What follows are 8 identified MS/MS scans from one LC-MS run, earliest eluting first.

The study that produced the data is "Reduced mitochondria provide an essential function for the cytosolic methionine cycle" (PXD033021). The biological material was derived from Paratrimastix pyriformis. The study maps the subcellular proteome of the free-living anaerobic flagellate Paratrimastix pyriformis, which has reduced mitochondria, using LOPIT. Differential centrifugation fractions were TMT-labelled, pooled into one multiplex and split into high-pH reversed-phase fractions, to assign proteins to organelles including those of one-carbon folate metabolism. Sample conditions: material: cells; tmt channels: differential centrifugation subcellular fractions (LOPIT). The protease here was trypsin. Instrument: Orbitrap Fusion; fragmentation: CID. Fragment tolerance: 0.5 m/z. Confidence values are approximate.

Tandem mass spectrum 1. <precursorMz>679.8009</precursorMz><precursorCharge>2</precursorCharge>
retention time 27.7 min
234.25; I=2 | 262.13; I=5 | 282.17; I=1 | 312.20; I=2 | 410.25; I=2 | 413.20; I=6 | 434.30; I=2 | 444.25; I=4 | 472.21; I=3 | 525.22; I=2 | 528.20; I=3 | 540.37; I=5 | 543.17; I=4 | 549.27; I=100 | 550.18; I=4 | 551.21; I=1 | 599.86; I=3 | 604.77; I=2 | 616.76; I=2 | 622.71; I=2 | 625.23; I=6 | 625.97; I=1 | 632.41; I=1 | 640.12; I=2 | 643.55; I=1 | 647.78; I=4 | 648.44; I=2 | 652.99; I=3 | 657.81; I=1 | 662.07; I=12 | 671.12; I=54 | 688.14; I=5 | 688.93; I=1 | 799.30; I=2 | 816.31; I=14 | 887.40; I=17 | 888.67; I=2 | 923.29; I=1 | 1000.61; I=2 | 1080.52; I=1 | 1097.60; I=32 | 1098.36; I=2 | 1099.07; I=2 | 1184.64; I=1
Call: C[Carbamidomethyl]TPLAQC[Carbamidomethyl]DTHR
Est. probability: 99%
Calculated mass: 1357.5867 Da; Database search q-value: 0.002
Fragment matches:
234.25; I=2 = a2 | 262.13; I=5 = b2 | 282.17; I=1 = none | 312.20; I=2 = none | 410.25; I=2 = none | 413.20; I=6 = y3 | 434.30; I=2 = none | 444.25; I=4 = none | 472.21; I=3 = b4 | 525.22; I=2 = none | 528.20; I=3 = y4 | 540.37; I=5 = y9-H2O(2+) | 543.17; I=4 = b5 | 549.27; I=100 = y9(2+) | 550.18; I=4 = none | 551.21; I=1 = none | 599.86; I=3 = y10(2+) | 604.77; I=2 = none | 616.76; I=2 = none | 622.71; I=2 = none | 625.23; I=6 = none | 625.97; I=1 = none | 632.41; I=1 = none | 640.12; I=2 = none | 643.55; I=1 = none | 647.78; I=4 = none | 648.44; I=2 = none | 652.99; I=3 = none | 657.81; I=1 = none | 662.07; I=12 = none | 671.12; I=54 = precursor-H2O(2+) | 688.14; I=5 = y5 | 688.93; I=1 = none | 799.30; I=2 = y6-NH3 | 816.31; I=14 = y6 | 887.40; I=17 = y7 | 888.67; I=2 = none | 923.29; I=1 = none | 1000.61; I=2 = none | 1080.52; I=1 = none | 1097.60; I=32 = y9 | 1098.36; I=2 = none | 1099.07; I=2 = none | 1184.64; I=1 = none

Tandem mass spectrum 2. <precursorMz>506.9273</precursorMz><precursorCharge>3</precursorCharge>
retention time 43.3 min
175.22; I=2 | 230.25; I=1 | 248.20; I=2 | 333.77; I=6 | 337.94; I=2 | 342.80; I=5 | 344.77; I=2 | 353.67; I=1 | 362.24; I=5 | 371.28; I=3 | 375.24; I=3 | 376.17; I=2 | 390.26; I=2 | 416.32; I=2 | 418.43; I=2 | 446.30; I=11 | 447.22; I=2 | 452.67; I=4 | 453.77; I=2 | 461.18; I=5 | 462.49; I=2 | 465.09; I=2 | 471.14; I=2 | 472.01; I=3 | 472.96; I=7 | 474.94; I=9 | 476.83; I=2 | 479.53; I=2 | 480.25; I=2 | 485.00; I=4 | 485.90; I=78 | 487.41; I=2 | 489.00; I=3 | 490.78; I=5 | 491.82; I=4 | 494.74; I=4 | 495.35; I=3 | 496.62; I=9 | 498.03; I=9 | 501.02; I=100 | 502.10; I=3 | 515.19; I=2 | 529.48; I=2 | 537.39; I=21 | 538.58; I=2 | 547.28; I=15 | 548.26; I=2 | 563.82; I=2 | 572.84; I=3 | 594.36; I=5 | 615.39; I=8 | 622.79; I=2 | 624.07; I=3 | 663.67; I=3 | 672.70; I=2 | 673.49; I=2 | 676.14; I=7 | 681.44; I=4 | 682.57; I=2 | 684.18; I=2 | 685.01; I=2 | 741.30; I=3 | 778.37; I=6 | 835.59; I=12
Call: [TMT6plex]-C[Carbamidomethyl]APGYGHTAISR
Est. probability: 99%
Calculated mass: 1517.7612 Da; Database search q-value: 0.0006
Fragment matches:
175.22; I=2 = y1 | 230.25; I=1 = none | 248.20; I=2 = none | 333.77; I=6 = none | 337.94; I=2 = none | 342.80; I=5 = y6(2+) | 344.77; I=2 = none | 353.67; I=1 = none | 362.24; I=5 = none | 371.28; I=3 = none | 375.24; I=3 = y3 | 376.17; I=2 = none | 390.26; I=2 = none | 416.32; I=2 = none | 418.43; I=2 = none | 446.30; I=11 = y4 | 447.22; I=2 = y4 13C | 452.67; I=4 = none | 453.77; I=2 = none | 461.18; I=5 = b2 | 462.49; I=2 = none | 465.09; I=2 = none | 471.14; I=2 = none | 472.01; I=3 = none | 472.96; I=7 = none | 474.94; I=9 = none | 476.83; I=2 = none | 479.53; I=2 = none | 480.25; I=2 = none | 485.00; I=4 = none | 485.90; I=78 = none | 487.41; I=2 = none | 489.00; I=3 = none | 490.78; I=5 = none | 491.82; I=4 = none | 494.74; I=4 = none | 495.35; I=3 = none | 496.62; I=9 = none | 498.03; I=9 = none | 501.02; I=100 = precursor-H2O(3+) | 502.10; I=3 = none | 515.19; I=2 = none | 529.48; I=2 = none | 537.39; I=21 = b8(2+) | 538.58; I=2 = none | 547.28; I=15 = y5 | 548.26; I=2 = y5 13C | 563.82; I=2 = none | 572.84; I=3 = b9(2+) | 594.36; I=5 = none | 615.39; I=8 = b4 | 622.79; I=2 = none | 624.07; I=3 = none | 663.67; I=3 = none | 672.70; I=2 = none | 673.49; I=2 = none | 676.14; I=7 = none | 681.44; I=4 = none | 682.57; I=2 = none | 684.18; I=2 = none | 685.01; I=2 = none | 741.30; I=3 = y7 | 778.37; I=6 = b5 | 835.59; I=12 = b6

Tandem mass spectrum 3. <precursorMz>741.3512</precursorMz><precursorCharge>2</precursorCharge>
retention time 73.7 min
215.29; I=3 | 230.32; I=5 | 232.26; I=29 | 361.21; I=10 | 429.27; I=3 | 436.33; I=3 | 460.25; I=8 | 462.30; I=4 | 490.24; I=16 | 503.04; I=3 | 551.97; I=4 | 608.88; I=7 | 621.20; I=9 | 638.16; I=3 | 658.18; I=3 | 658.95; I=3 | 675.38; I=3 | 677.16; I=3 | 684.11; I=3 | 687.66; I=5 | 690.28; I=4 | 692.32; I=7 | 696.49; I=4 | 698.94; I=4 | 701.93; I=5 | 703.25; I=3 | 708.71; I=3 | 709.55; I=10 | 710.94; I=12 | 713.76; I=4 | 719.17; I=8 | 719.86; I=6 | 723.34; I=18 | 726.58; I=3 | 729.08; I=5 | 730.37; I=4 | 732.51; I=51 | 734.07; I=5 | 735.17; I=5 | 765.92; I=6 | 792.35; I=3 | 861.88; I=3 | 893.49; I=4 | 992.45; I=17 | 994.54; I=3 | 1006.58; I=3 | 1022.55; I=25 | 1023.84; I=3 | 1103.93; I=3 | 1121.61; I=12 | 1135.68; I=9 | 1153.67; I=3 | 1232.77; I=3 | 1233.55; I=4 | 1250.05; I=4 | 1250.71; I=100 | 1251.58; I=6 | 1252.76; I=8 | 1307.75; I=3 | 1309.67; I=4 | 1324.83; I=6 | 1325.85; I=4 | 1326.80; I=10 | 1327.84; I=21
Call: [TMT6plex]-MEMNGTEIDGR
Est. probability: 99%
Calculated mass: 1480.6853 Da; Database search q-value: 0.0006
Fragment matches:
215.29; I=3 = y2-NH3 | 230.32; I=5 = none | 232.26; I=29 = y2 | 361.21; I=10 = b1 | 429.27; I=3 = none | 436.33; I=3 = none | 460.25; I=8 = y4 | 462.30; I=4 = a2 | 490.24; I=16 = b2 | 503.04; I=3 = none | 551.97; I=4 = none | 608.88; I=7 = none | 621.20; I=9 = b3 | 638.16; I=3 = none | 658.18; I=3 = none | 658.95; I=3 = none | 675.38; I=3 = none | 677.16; I=3 = none | 684.11; I=3 = none | 687.66; I=5 = none | 690.28; I=4 = y6 | 692.32; I=7 = none | 696.49; I=4 = none | 698.94; I=4 = none | 701.93; I=5 = none | 703.25; I=3 = none | 708.71; I=3 = none | 709.55; I=10 = none | 710.94; I=12 = none | 713.76; I=4 = none | 719.17; I=8 = none | 719.86; I=6 = none | 723.34; I=18 = none | 726.58; I=3 = none | 729.08; I=5 = none | 730.37; I=4 = y7-NH3 | 732.51; I=51 = precursor-H2O(2+) | 734.07; I=5 = none | 735.17; I=5 = none | 765.92; I=6 = none | 792.35; I=3 = b5 | 861.88; I=3 = none | 893.49; I=4 = b6 | 992.45; I=17 = y9 | 994.54; I=3 = a7 | 1006.58; I=3 = none | 1022.55; I=25 = b7 | 1023.84; I=3 = none | 1103.93; I=3 = none | 1121.61; I=12 = y10 | 1135.68; I=9 = b8 | 1153.67; I=3 = none | 1232.77; I=3 = none | 1233.55; I=4 = b9-NH3 | 1250.05; I=4 = none | 1250.71; I=100 = b9 | 1251.58; I=6 = b9 13C | 1252.76; I=8 = none | 1307.75; I=3 = b10 | 1309.67; I=4 = none | 1324.83; I=6 = none | 1325.85; I=4 = none | 1326.80; I=10 = none | 1327.84; I=21 = none

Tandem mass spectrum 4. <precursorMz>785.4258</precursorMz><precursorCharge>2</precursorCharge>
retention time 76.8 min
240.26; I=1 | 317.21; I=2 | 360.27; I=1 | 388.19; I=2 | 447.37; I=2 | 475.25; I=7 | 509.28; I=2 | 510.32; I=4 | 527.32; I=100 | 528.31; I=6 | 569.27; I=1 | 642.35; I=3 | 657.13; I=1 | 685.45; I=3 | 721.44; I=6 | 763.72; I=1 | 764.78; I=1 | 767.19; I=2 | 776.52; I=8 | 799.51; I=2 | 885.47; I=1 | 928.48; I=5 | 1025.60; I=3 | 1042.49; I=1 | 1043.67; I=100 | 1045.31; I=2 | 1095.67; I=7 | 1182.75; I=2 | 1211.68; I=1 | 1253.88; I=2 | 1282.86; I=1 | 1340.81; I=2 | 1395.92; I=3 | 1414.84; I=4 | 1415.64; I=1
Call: [TMT6plex]-SASPINQ[Deamidated]DPAALR
Est. probability: 95%
Calculated mass: 1568.8361 Da; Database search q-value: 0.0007
Fragment matches:
240.26; I=1 = none | 317.21; I=2 = b1 | 360.27; I=1 = a2 | 388.19; I=2 = b2 | 447.37; I=2 = none | 475.25; I=7 = b3 | 509.28; I=2 = y5-H2O | 510.32; I=4 = y5-NH3 | 527.32; I=100 = y5 | 528.31; I=6 = y5 13C | 569.27; I=1 = none | 642.35; I=3 = y6 | 657.13; I=1 = none | 685.45; I=3 = b5 | 721.44; I=6 = none | 763.72; I=1 = none | 764.78; I=1 = none | 767.19; I=2 = none | 776.52; I=8 = precursor-H2O(2+) | 799.51; I=2 = b6 | 885.47; I=1 = none | 928.48; I=5 = b7 | 1025.60; I=3 = b8-H2O | 1042.49; I=1 = none | 1043.67; I=100 = b8 | 1045.31; I=2 = none | 1095.67; I=7 = y10 | 1182.75; I=2 = y11 | 1211.68; I=1 = b10 | 1253.88; I=2 = none | 1282.86; I=1 = none | 1340.81; I=2 = none | 1395.92; I=3 = b12 | 1414.84; I=4 = none | 1415.64; I=1 = none

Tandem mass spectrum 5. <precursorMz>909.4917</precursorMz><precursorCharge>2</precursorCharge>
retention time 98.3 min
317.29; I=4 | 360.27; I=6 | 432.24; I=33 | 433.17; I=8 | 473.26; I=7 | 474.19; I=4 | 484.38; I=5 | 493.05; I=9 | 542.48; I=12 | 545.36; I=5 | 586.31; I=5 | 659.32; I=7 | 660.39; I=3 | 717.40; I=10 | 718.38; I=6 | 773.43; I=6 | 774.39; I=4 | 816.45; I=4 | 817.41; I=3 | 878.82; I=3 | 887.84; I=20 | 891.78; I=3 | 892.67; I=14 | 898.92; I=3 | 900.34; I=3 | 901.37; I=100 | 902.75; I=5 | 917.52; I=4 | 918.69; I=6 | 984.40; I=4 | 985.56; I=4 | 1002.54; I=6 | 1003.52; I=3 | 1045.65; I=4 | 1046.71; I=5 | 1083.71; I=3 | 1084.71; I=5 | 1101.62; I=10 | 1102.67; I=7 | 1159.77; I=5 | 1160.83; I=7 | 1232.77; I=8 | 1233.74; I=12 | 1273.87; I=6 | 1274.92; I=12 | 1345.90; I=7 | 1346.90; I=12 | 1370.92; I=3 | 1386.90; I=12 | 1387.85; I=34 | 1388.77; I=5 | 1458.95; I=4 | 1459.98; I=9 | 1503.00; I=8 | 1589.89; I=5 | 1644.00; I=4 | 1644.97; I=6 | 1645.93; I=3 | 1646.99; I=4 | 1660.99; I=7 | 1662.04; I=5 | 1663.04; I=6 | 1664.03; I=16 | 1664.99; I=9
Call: [TMT6plex]-SDLNNQTVMIIANR
Est. probability: 99%
Calculated mass: 1816.9668 Da; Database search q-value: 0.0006
Fragment matches:
317.29; I=4 = b1 | 360.27; I=6 = y3 | 432.24; I=33 = b2 | 433.17; I=8 = b2 13C | 473.26; I=7 = y4 | 474.19; I=4 = none | 484.38; I=5 = none | 493.05; I=9 = none | 542.48; I=12 = none | 545.36; I=5 = b3 | 586.31; I=5 = y5 | 659.32; I=7 = b4 | 660.39; I=3 = b4 13C | 717.40; I=10 = y6 | 718.38; I=6 = y6 13C | 773.43; I=6 = b5 | 774.39; I=4 = none | 816.45; I=4 = y7 | 817.41; I=3 = none | 878.82; I=3 = none | 887.84; I=20 = none | 891.78; I=3 = none | 892.67; I=14 = none | 898.92; I=3 = none | 900.34; I=3 = none | 901.37; I=100 = b6 | 902.75; I=5 = none | 917.52; I=4 = y8 | 918.69; I=6 = none | 984.40; I=4 = none | 985.56; I=4 = none | 1002.54; I=6 = b7 | 1003.52; I=3 = b7 13C | 1045.65; I=4 = y9 | 1046.71; I=5 = none | 1083.71; I=3 = b8-H2O | 1084.71; I=5 = b8-NH3 | 1101.62; I=10 = b8 | 1102.67; I=7 = b8 13C | 1159.77; I=5 = y10 | 1160.83; I=7 = none | 1232.77; I=8 = b9 | 1233.74; I=12 = none | 1273.87; I=6 = none | 1274.92; I=12 = none | 1345.90; I=7 = none | 1346.90; I=12 = none | 1370.92; I=3 = none | 1386.90; I=12 = y12 | 1387.85; I=34 = none | 1388.77; I=5 = none | 1458.95; I=4 = none | 1459.98; I=9 = none | 1503.00; I=8 = none | 1589.89; I=5 = none | 1644.00; I=4 = b13 | 1644.97; I=6 = none | 1645.93; I=3 = none | 1646.99; I=4 = none | 1660.99; I=7 = none | 1662.04; I=5 = none | 1663.04; I=6 = none | 1664.03; I=16 = none | 1664.99; I=9 = none

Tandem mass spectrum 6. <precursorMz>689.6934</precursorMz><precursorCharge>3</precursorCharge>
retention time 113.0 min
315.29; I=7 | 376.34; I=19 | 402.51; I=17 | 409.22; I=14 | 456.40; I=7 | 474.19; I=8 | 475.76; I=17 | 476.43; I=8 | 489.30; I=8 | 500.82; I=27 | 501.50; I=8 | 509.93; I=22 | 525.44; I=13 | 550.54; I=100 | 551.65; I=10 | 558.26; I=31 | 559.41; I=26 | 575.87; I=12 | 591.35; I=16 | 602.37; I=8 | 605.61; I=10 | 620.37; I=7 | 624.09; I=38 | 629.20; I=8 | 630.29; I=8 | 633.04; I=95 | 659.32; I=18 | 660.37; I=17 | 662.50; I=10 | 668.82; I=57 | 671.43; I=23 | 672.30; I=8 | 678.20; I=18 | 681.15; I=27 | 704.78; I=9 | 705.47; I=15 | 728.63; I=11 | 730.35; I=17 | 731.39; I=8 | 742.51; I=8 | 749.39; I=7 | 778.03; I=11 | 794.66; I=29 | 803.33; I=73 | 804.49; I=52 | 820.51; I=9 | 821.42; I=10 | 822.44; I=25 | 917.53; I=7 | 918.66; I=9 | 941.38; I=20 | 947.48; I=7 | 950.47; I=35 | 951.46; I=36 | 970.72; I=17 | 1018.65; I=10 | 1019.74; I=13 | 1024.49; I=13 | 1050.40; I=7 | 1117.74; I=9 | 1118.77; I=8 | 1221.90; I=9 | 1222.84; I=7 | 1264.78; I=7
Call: [TMT6plex]-SITASDLTVM[Oxidation]PDPATFR
Est. probability: 90%
Calculated mass: 2066.0557 Da; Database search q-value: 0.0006
Fragment matches:
315.29; I=7 = none | 376.34; I=19 = none | 402.51; I=17 = none | 409.22; I=14 = none | 456.40; I=7 = none | 474.19; I=8 = none | 475.76; I=17 = y8(2+) | 476.43; I=8 = none | 489.30; I=8 = none | 500.82; I=27 = b8-H2O(2+) | 501.50; I=8 = none | 509.93; I=22 = b8(2+) | 525.44; I=13 = y9(2+) | 550.54; I=100 = b9-H2O(2+) | 551.65; I=10 = none | 558.26; I=31 = none | 559.41; I=26 = none | 575.87; I=12 = y10(2+) | 591.35; I=16 = y5 | 602.37; I=8 = b4 | 605.61; I=10 = none | 620.37; I=7 = none | 624.09; I=38 = b10-H2O(2+) | 629.20; I=8 = none | 630.29; I=8 = none | 633.04; I=95 = b10(2+) | 659.32; I=18 = none | 660.37; I=17 = none | 662.50; I=10 = none | 668.82; I=57 = none | 671.43; I=23 = b5-H2O | 672.30; I=8 = b5-H2O 13C | 678.20; I=18 = none | 681.15; I=27 = none | 704.78; I=9 = none | 705.47; I=15 = none | 728.63; I=11 = none | 730.35; I=17 = none | 731.39; I=8 = none | 742.51; I=8 = none | 749.39; I=7 = none | 778.03; I=11 = none | 794.66; I=29 = none | 803.33; I=73 = y7 | 804.49; I=52 = none | 820.51; I=9 = none | 821.42; I=10 = none | 822.44; I=25 = none | 917.53; I=7 = b7 | 918.66; I=9 = none | 941.38; I=20 = none | 947.48; I=7 = none | 950.47; I=35 = y8 | 951.46; I=36 = none | 970.72; I=17 = none | 1018.65; I=10 = b8 | 1019.74; I=13 = none | 1024.49; I=13 = none | 1050.40; I=7 = none | 1117.74; I=9 = b9 | 1118.77; I=8 = b9 13C | 1221.90; I=9 = none | 1222.84; I=7 = none | 1264.78; I=7 = b10

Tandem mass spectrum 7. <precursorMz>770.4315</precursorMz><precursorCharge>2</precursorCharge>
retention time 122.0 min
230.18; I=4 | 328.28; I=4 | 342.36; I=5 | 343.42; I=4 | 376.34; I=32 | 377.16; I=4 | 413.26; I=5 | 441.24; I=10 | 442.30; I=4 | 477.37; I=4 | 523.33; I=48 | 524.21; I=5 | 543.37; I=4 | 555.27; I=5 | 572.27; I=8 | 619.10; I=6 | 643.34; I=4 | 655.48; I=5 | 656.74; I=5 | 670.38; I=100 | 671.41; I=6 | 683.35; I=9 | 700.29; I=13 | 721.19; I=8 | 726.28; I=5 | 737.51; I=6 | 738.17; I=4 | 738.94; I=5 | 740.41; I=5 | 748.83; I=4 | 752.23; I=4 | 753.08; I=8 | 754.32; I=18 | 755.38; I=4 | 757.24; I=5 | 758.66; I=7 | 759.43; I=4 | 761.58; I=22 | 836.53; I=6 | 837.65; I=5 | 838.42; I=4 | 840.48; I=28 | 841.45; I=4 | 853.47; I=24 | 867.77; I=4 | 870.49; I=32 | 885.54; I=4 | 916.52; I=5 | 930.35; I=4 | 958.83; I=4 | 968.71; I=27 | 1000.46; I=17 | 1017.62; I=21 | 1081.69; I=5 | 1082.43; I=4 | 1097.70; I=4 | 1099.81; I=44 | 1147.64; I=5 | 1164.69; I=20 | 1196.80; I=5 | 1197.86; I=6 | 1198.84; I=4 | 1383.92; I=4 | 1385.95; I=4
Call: INNVMQAVFFK[TMT6plex]
Est. probability: 99%
Calculated mass: 1538.8482 Da; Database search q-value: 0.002
Fragment matches:
230.18; I=4 = none | 328.28; I=4 = none | 342.36; I=5 = b3 | 343.42; I=4 = none | 376.34; I=32 = y1 | 377.16; I=4 = y1 13C | 413.26; I=5 = a4 | 441.24; I=10 = b4 | 442.30; I=4 = b4 13C | 477.37; I=4 = none | 523.33; I=48 = y2 | 524.21; I=5 = y2 13C | 543.37; I=4 = none | 555.27; I=5 = b5-NH3 | 572.27; I=8 = b5 | 619.10; I=6 = none | 643.34; I=4 = none | 655.48; I=5 = none | 656.74; I=5 = none | 670.38; I=100 = y3 | 671.41; I=6 = y3 13C | 683.35; I=9 = b6-NH3 | 700.29; I=13 = b6 | 721.19; I=8 = none | 726.28; I=5 = none | 737.51; I=6 = none | 738.17; I=4 = none | 738.94; I=5 = none | 740.41; I=5 = none | 748.83; I=4 = none | 752.23; I=4 = none | 753.08; I=8 = none | 754.32; I=18 = b7-NH3 | 755.38; I=4 = b7-NH3 13C | 757.24; I=5 = none | 758.66; I=7 = none | 759.43; I=4 = none | 761.58; I=22 = precursor-H2O(2+) | 836.53; I=6 = none | 837.65; I=5 = none | 838.42; I=4 = none | 840.48; I=28 = y5 | 841.45; I=4 = y5 13C | 853.47; I=24 = b8-NH3 | 867.77; I=4 = none | 870.49; I=32 = b8 | 885.54; I=4 = none | 916.52; I=5 = none | 930.35; I=4 = none | 958.83; I=4 = none | 968.71; I=27 = y6 | 1000.46; I=17 = b9-NH3 | 1017.62; I=21 = b9 | 1081.69; I=5 = none | 1082.43; I=4 = none | 1097.70; I=4 = none | 1099.81; I=44 = y7 | 1147.64; I=5 = b10-NH3 | 1164.69; I=20 = b10 | 1196.80; I=5 = none | 1197.86; I=6 = none | 1198.84; I=4 = none | 1383.92; I=4 = none | 1385.95; I=4 = none

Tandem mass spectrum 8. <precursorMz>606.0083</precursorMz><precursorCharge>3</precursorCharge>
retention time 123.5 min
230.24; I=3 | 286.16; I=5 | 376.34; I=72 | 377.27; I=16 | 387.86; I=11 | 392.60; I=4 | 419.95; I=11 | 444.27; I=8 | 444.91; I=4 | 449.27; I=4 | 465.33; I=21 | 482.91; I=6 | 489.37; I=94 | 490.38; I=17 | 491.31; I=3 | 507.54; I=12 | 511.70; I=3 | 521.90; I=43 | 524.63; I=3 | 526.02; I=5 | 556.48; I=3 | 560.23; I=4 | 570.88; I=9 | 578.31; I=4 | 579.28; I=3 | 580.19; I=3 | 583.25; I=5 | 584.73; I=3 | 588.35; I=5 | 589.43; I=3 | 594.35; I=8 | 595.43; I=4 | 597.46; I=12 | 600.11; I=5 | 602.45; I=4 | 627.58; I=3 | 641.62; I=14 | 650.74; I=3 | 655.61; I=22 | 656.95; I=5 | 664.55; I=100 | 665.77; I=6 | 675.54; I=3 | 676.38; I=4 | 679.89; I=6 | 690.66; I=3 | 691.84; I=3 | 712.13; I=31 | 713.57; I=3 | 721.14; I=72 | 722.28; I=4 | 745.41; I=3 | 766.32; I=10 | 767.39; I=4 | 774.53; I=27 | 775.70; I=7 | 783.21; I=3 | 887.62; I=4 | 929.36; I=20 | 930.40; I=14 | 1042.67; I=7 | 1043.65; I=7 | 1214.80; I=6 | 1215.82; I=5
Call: [TMT6plex]-NYVC[Carbamidomethyl]YLN[Deamidated]GLLK[TMT6plex]
Est. probability: 99%
Calculated mass: 1815.0006 Da; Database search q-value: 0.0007
Fragment matches:
230.24; I=3 = none | 286.16; I=5 = none | 376.34; I=72 = y1 | 377.27; I=16 = y1 13C | 387.86; I=11 = y5(2+) | 392.60; I=4 = none | 419.95; I=11 = none | 444.27; I=8 = y6(2+) | 444.91; I=4 = none | 449.27; I=4 = none | 465.33; I=21 = b5(2+) | 482.91; I=6 = none | 489.37; I=94 = y2 | 490.38; I=17 = y2 13C | 491.31; I=3 = none | 507.54; I=12 = b2 | 511.70; I=3 = none | 521.90; I=43 = b6(2+) | 524.63; I=3 = none | 526.02; I=5 = y7(2+) | 556.48; I=3 = none | 560.23; I=4 = none | 570.88; I=9 = none | 578.31; I=4 = a3 | 579.28; I=3 = none | 580.19; I=3 = none | 583.25; I=5 = none | 584.73; I=3 = none | 588.35; I=5 = b3-H2O | 589.43; I=3 = none | 594.35; I=8 = none | 595.43; I=4 = none | 597.46; I=12 = none | 600.11; I=5 = none | 602.45; I=4 = y3 | 627.58; I=3 = none | 641.62; I=14 = y4-H2O | 650.74; I=3 = none | 655.61; I=22 = y9(2+) or b9-H2O(2+) | 656.95; I=5 = none | 664.55; I=100 = b9(2+) | 665.77; I=6 = none | 675.54; I=3 = none | 676.38; I=4 = none | 679.89; I=6 = none | 690.66; I=3 = none | 691.84; I=3 = none | 712.13; I=31 = b10-H2O(2+) | 713.57; I=3 = none | 721.14; I=72 = b10(2+) | 722.28; I=4 = none | 745.41; I=3 = none | 766.32; I=10 = b4 | 767.39; I=4 = b4 13C | 774.53; I=27 = y5 | 775.70; I=7 = y5 13C | 783.21; I=3 = none | 887.62; I=4 = y6 | 929.36; I=20 = b5 | 930.40; I=14 = b5 13C | 1042.67; I=7 = b6 | 1043.65; I=7 = none | 1214.80; I=6 = b8 | 1215.82; I=5 = b8 13C